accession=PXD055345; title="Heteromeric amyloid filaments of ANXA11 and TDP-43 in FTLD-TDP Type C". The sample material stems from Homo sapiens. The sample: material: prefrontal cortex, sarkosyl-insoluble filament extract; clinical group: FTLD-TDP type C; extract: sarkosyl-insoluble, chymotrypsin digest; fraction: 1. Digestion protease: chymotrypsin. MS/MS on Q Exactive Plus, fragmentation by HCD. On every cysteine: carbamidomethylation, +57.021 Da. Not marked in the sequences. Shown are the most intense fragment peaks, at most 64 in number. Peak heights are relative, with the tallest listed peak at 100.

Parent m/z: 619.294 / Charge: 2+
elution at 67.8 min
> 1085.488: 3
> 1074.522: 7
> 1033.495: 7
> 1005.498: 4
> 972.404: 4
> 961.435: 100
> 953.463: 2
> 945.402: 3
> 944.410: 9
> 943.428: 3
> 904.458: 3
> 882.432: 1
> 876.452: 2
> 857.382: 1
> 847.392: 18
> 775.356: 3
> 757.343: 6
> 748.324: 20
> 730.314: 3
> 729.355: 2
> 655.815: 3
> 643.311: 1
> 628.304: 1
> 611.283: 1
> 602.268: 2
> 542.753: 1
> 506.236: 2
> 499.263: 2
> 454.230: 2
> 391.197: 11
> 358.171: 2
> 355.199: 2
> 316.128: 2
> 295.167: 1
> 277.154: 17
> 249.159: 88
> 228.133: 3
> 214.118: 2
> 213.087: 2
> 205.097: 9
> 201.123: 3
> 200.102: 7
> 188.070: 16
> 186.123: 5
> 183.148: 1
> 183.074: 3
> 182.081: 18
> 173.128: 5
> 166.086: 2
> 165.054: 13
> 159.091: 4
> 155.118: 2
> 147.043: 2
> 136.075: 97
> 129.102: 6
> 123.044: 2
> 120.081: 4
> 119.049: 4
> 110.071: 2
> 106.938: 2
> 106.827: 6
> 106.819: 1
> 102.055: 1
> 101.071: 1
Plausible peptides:
#1 YINVEREEW (confidence 99%)
Share of listed intensity explained: 74%
Precursor neutral mass: 1236.573 Da
Order not shown by the fragments: E5-E7
Peak assignments: y1 205.10 | y5 748.32 | y6 847.39 | y7 961.44 | y8 1074.52 | b2 277.15 | b3 391.20 | b7 904.46 | b8 1033.50 | y2-H2O 316.13 | y5-H2O 730.31 | y7-H2O 943.43 | y7-NH3 944.41 | a2 249.16 | a7 876.45 | a8 1005.50 | NV-CO internal 186.12 | NV internal 214.12 | IN internal 228.13 | NVER internal 499.26 | immonium E 102.06 | immonium Y 136.08 | immonium W 159.09